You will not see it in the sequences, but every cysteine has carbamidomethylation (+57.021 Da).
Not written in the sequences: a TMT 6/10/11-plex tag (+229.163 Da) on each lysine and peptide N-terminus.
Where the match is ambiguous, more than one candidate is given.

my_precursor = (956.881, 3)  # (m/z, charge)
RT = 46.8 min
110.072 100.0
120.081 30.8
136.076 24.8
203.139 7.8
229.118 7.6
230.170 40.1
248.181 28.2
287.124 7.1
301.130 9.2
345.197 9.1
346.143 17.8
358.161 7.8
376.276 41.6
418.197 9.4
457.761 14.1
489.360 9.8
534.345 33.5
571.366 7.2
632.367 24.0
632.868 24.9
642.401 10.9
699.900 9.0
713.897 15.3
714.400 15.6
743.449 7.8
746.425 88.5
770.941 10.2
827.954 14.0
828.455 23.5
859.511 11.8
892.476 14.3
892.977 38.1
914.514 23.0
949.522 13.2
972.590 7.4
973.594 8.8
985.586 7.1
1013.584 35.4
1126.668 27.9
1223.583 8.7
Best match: DILATNGVIHYIDELLIPDSAK [99%]
Elemental formula: C125[13C]8H216N28[15N]2O39 | Calculated monoisotopic mass: 2867.6050 Da | Share of listed intensity explained: 76% | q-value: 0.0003 | Source protein: Transforming growth factor-beta-induced protein ig-h3 (TGFBI, Q15582) | Residues: 356-377 | Residues the ladder does not order: N6-G7, I12-D13, P18-D19, S20-A21
Labelled peaks:
110.072 100.0 [imm. H]
120.081 30.8 [unknown]
136.076 24.8 [imm. Y]
203.139 7.8 [unknown]
229.118 7.6 [int(ID)]
230.170 40.1 [intact tag]
248.181 28.2 [unknown]
287.124 7.1 [unknown]
301.130 9.2 [int(HY)]
345.197 9.1 [b1]
346.143 17.8 [unknown]
358.161 7.8 [int(IDE)]
376.276 41.6 [y1]
418.197 9.4 [unknown]
457.761 14.1 [unknown]
489.360 9.8 [unknown]
534.345 33.5 [y3]
571.366 7.2 [b3]
632.367 24.0 [b10++]
632.868 24.9 [b10++ 13C]
642.401 10.9 [b4]
699.900 9.0 [unknown]
713.897 15.3 [b11++]
714.400 15.6 [b11++ 13C]
743.449 7.8 [b5]
746.425 88.5 [y5]
770.941 10.2 [unknown]
827.954 14.0 [b13++]
828.455 23.5 [b13++ 13C]
859.511 11.8 [y6]
892.476 14.3 [b14++]
892.977 38.1 [unknown]
914.514 23.0 [b7]
949.522 13.2 [unknown]
972.590 7.4 [y7]
973.594 8.8 [y7 13C]
985.586 7.1 [a8]
1013.584 35.4 [b8]
1126.668 27.9 [b9]
1223.583 8.7 [unknown]

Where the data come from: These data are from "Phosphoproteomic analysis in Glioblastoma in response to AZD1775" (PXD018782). Organism: Homo sapiens. Proteins were digested with trypsin. Fragmentation by HCD.